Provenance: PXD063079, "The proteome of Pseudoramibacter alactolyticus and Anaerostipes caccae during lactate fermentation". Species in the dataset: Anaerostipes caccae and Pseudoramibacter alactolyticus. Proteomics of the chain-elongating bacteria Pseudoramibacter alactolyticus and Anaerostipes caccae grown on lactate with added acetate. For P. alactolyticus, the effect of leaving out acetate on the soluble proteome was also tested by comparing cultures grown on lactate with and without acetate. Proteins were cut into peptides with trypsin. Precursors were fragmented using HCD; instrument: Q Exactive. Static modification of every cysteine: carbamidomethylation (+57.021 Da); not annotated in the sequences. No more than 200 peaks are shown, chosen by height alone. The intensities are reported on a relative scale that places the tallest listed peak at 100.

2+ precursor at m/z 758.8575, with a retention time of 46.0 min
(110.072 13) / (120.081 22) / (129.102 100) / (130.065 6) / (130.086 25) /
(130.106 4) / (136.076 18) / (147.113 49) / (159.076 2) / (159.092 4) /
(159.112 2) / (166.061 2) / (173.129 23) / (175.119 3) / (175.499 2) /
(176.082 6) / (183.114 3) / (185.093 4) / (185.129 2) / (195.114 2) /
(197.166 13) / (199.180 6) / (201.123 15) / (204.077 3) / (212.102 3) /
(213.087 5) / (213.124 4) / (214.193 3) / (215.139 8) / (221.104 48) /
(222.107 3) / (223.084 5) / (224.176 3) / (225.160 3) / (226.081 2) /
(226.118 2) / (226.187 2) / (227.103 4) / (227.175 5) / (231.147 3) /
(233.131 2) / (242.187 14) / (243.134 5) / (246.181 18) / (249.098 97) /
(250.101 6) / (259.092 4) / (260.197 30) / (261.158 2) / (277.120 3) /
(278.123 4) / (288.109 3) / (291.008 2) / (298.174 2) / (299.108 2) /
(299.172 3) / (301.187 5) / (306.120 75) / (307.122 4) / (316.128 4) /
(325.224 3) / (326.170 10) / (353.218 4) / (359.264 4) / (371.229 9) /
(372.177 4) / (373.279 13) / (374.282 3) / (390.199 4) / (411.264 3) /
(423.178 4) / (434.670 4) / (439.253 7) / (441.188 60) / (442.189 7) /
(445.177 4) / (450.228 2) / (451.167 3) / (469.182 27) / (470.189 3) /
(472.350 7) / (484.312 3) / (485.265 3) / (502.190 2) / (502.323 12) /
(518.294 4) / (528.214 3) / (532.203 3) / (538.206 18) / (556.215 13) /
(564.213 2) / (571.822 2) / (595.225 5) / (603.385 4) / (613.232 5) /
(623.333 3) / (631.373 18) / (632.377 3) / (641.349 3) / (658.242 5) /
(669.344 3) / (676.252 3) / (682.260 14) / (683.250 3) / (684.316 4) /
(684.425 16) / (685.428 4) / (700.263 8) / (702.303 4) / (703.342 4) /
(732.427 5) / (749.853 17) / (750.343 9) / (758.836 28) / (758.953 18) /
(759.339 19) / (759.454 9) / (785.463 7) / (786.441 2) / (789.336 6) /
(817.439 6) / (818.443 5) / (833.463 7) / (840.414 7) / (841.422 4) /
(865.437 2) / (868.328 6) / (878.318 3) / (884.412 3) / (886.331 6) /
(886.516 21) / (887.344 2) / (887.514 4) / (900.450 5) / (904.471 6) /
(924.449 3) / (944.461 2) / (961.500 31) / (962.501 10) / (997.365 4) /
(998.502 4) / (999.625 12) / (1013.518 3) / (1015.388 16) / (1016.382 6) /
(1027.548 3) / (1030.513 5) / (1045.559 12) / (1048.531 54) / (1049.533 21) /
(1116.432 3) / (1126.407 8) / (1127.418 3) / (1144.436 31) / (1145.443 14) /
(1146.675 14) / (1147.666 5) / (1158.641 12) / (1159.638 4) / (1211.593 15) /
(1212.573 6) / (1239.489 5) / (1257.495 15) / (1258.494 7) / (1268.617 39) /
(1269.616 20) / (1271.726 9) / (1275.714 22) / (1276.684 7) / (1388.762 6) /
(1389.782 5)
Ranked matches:
1. [-17.0265]-QHGYSGSWEELLK (prob. 99%)
Modifications: cyclisation to pyroglutamate on the N-terminus; Precursor error: +0.7 ppm; Share of listed intensity explained: 62%; Bond coverage: 12 of 12; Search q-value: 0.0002; Protein's organism: Anaerostipes caccae; Precursor neutral mass: 1515.700 Da
Assigned peaks:
imm. H: 110.072
y1-H2O: 129.102
y1-NH3: 130.086
y1-H2O 13C: 130.106
imm. Y: 136.076
y1: 147.113
imm. W: 159.092
int. LL-CO: 199.180
int. EL-CO: 215.139
a2: 221.104
a2 13C: 222.107
int. LL: 227.175
int. EL: 243.134
b2: 249.098
b2 13C: 250.101
int. EE: 259.092
y2: 260.197
a3: 278.123
b3-H2O: 288.109
b3: 306.120
b3 13C: 307.122
int. WE: 316.128
int. EEL: 372.177
y3: 373.279
y3 13C: 374.282
b8-H2O 2+: 434.670
a4: 441.188
a4 13C: 442.189
b4-H2O: 451.167
b4: 469.182
b4 13C: 470.189
y4-H2O: 484.312
y4: 502.323
int. SWEE: 532.203
b5-H2O: 538.206
b5: 556.215
b10-NH3 2+: 564.213
b6-H2O: 595.225
b6: 613.232
y5: 631.373
y5 13C: 632.377
b7-H2O: 682.260
b7-NH3: 683.250
b7: 700.263
y12 2+: 703.342
precursor-H2O 2+: 749.853
precursor-NH3 2+: 750.343
y6: 817.439
y6 13C: 818.443
b8-H2O: 868.328
y7: 904.471
y8-NH3: 944.461
y8: 961.500
y8 13C: 962.501
b9: 1015.388
y9-H2O: 1030.513
y9: 1048.531
y9 13C: 1049.533
a10: 1116.432
b10: 1144.436
b10 13C: 1145.443
y10: 1211.593
y11: 1268.617
y11 13C: 1269.616
Another precursor seems to contribute: KIEFLTTPDLIVK, 2+, precursor 758.95. Ions: b2 242.187, y2 246.181, y3 359.264, b3 371.229, y4 472.350, b4 518.294, y6 684.425, b6 732.427, b9 1045.559, y10 1146.675, b10 1158.641, b11 1271.726, y11 1275.714